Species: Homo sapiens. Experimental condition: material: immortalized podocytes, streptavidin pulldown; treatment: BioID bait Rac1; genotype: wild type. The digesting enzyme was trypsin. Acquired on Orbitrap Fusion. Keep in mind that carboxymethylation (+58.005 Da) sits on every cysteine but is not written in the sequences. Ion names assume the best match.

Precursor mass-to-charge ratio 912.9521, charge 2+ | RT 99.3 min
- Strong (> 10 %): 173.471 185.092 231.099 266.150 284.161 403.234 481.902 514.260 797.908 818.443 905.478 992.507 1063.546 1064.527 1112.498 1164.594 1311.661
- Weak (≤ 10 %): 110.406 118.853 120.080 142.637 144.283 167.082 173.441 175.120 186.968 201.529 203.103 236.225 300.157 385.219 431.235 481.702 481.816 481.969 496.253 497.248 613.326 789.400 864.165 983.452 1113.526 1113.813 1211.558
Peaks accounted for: 120.080 is Imm-F, 167.082 is int(PS-H2O), 175.120 is y1, 185.092 is int(PS), 203.103 is a2, 231.099 is b2, 266.150 is int(PSV-H2O), 284.161 is int(PSV), 300.157 is a3, 431.235 is int(PSVF), 514.260 is b5, 789.400 is y15-NH3++, 797.908 is y15++, 818.443 is y7, 905.478 is y8, 992.507 is y9, 1063.546 is y10, 1164.594 is y11, 1311.661 is y12
Suggested sequence: TEPSVFTASSSNSELIR (99%)
Mods: none
Mass error: -0.3 ppm
Share of listed intensity explained: 57%
Bond coverage: 8 of 16
Species: Homo sapiens
Measured neutral mass: 1823.890 Da
Order not fixed by the main ion series: T1-E2, P3-V5, S11-I16